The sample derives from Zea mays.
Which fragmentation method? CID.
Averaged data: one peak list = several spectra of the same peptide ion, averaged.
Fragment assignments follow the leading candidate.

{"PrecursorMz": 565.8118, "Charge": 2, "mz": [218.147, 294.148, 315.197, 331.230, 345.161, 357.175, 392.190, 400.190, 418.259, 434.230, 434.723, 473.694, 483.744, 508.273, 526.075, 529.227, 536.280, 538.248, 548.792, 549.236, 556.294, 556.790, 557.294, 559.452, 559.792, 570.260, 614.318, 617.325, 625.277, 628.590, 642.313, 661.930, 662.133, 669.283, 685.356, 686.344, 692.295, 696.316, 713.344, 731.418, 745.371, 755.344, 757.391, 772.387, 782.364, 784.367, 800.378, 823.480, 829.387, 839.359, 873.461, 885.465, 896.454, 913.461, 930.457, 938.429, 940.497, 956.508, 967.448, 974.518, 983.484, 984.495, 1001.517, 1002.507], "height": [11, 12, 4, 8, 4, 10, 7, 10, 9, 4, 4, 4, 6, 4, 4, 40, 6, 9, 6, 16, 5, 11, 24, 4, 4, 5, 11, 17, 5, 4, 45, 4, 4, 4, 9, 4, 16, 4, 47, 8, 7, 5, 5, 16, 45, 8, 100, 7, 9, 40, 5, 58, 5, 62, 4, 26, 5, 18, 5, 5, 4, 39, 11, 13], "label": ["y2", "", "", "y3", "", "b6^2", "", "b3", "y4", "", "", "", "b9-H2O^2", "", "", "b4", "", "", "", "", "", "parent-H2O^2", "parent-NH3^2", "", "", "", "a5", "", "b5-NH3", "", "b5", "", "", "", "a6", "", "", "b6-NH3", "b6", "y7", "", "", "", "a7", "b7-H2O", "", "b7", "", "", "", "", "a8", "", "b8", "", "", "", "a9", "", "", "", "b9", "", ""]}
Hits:
#1 RQDEIASIAK 99%
Residues whose order the peaks leave open: R1-D3